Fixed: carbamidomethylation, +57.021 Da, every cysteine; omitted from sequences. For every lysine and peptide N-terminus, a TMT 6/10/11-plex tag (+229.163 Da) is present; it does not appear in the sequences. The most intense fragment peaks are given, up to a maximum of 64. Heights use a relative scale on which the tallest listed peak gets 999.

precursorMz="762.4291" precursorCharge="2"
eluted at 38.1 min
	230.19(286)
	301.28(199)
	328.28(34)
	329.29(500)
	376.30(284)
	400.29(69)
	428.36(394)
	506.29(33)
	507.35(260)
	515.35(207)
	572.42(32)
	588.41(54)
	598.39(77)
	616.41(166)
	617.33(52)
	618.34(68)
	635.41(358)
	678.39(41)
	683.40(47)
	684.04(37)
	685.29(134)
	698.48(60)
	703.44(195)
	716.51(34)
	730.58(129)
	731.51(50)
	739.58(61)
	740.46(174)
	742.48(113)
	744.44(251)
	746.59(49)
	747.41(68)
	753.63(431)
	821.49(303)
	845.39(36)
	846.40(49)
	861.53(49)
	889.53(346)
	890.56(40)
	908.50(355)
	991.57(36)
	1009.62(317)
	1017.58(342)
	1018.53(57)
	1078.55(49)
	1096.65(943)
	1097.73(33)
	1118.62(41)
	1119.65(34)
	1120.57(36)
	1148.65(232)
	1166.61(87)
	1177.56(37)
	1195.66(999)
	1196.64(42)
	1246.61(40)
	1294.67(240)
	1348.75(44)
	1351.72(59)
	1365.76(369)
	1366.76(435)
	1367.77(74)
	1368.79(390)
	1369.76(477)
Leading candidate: VVSTSGEQMK
How sure: secure
Not ruled out: none in contention
Calculated mass: 1522.8431 Da
Source protein: DNA-binding protein Ikaros (IKZF1, Q13422)
Protein positions: 451-460
Observed mass: 1522.844 Da
Peak labels:
301.28	a1
329.29	b1
376.30	y1
400.29	a2
428.36	b2
507.35	y2
515.35	b3
588.41	a4
616.41	b4
618.34	y3-NH3
635.41	y3
703.44	b5
742.48	b6-H2O
746.59	y4-H2O
747.41	y4-NH3
753.63	precursor-H2O++
821.49	y5
861.53	a7
889.53	b7
908.50	y6
991.57	y7-H2O
1009.62	y7
1017.58	b8
1018.53	b8 13C
1078.55	y8-H2O
1096.65	y8
1097.73	y8 13C
1120.57	a9
1148.65	b9
1177.56	y9-H2O
1195.66	y9
1196.64	y9 13C

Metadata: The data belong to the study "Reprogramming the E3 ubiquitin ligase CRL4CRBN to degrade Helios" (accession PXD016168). The sample was taken from Homo sapiens. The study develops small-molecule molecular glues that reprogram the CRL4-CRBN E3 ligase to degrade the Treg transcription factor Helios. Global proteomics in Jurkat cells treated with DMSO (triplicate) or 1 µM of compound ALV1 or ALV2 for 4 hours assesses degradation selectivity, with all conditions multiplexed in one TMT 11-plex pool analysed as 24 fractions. Conditions of this sample: run type: fraction series; strain: Jurkat; material: cells; health: T-cell acute lymphoblastic leukemia cell line; time: 4 hours; tmt channels: vehicle (DMSO) x3, ALV1 1 µM, ALV2 1 µM; fraction: 10. Protease: trypsin. MS/MS on Orbitrap Fusion Lumos, fragmentation by CID. Fragment m/z values are accurate only to about 0.5.